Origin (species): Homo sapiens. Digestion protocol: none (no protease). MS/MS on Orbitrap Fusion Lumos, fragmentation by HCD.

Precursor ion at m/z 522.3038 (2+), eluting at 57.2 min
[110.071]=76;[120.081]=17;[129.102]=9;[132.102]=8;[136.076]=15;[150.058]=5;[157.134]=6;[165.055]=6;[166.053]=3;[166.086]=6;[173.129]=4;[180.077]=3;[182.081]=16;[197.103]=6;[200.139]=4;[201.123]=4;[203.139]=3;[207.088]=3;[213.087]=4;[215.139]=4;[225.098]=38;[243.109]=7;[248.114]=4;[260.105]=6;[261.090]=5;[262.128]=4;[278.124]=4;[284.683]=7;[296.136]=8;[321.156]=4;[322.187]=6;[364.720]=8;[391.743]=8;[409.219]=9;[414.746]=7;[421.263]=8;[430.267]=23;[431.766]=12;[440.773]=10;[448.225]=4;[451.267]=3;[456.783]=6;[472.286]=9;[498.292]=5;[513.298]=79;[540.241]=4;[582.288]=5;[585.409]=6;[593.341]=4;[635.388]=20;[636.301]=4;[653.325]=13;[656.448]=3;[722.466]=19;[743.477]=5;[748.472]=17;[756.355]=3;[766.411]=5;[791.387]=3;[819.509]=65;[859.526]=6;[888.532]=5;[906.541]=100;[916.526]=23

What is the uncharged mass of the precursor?
1042.593 Da, i.e. (m/z − 1.00728) × 2.

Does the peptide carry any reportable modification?
None to report.

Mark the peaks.
y(1)+ +Y: 182.081
y(3)+ +LR: 451.267
y(5)+ +LA: 635.388
y(6)+ +L: 748.472
y(7)+ +A: 819.509
y(8)+ +S: 906.541
b(2)+ +HS: 225.098
b(3)+ +A: 296.136
b(4)+ +L: 409.219
b(6)+ +LA: 593.341
b(8)++ +LR: 431.766
y(2)-NH3+: 321.156
y(8)-H2O+: 888.532
b(2)-H2O+: 207.088
b(3)-H2O+: 278.124
a(2)+: 197.103
prec-H2O++: 513.298
Imm-H: 110.071
Imm-Y: 136.076

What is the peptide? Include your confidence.
HSALLALRY
Confidence: 99%

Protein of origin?
Armadillo repeat-containing protein 1 (ARMC1, Q9NVT9), residues 57 to 65.

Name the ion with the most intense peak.
At m/z 906.541 the ion is y(8)+, which denotes the last 8 residues (SALLALRY), charge 1+.

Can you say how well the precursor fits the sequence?
The computed m/z is 522.3035; the error is therefore +0.7 ppm.

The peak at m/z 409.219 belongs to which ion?
At m/z 409.219: b(4)+, corresponding to the first 4 residues (HSAL), charge 1+.